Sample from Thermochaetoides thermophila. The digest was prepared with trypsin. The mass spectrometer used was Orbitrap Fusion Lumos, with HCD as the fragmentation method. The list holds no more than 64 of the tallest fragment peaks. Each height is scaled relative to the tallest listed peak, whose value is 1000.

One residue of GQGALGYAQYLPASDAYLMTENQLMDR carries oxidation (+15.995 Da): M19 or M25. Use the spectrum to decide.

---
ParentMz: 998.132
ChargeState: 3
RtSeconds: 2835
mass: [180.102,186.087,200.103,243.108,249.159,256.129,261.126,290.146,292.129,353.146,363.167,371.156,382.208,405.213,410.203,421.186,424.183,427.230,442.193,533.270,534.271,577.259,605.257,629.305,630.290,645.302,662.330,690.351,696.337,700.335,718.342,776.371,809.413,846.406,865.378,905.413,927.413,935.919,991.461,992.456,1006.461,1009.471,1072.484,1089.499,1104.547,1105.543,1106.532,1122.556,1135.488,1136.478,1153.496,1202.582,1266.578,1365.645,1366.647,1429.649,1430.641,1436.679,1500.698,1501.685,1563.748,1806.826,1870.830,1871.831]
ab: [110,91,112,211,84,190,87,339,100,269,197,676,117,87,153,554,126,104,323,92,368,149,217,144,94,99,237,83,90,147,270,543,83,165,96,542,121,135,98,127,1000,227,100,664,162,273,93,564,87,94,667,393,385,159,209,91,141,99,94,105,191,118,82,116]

With the modification on M19 there is a fit to y3 at 421.186, y6 at 776.371 and y8 at 1006.461; with it on M25 there is not. The modification is located at M19, i.e. GQGALGYAQYLPASDAYLM[Oxidation]TENQLMDR.

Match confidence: very strong, 99%
Ions assigned: 290.146 = y2 +DR, 421.186 = y3 +M, 534.271 = y4 +L, 662.330 = y5 +Q, 776.371 = y6 +N, 905.413 = y7 +E, 1006.461 = y8 +T, 1153.496 = y9 +M[Oxidation], 1266.578 = y10 +L, 1429.649 = y11 +Y, 1870.830 = y16, 935.919 = y16^2, 992.456 = y17^2 +L, 186.087 = b2 +GQ, 243.108 = b3 +G, 427.230 = b5 +AL, 846.406 = b9, 1009.471 = b10 +Y, 1122.556 = b11 +L, 1563.748 = b16, 645.302 = y5-17, 1089.499 = y9-64, 1135.488 = y9-18, 1136.478 = y9-17, 1365.645 = y11-64, 1436.679 = y12-64, 1806.826 = y16-64, 927.413 = y16-17^2, 1366.647 = y24-18^2, 410.203 = b5-17, 629.305 = b7-18, 630.290 = b7-17, 700.335 = b8-18, 991.461 = b10-18, 1104.547 = b11-18, 1202.582 = b12-17, 200.103 = int. AQ, 256.129 = int. PAS, 261.126 = int. LM[Oxidation], 292.129 = int. QY, 363.167 = int. YAQ, 371.156 = int. PASD, 405.213 = int. QYL, 442.193 = int. PASDA, 605.257 = int. PASDAY, 1430.641 = y11 M+1, 1871.831 = y16 M+1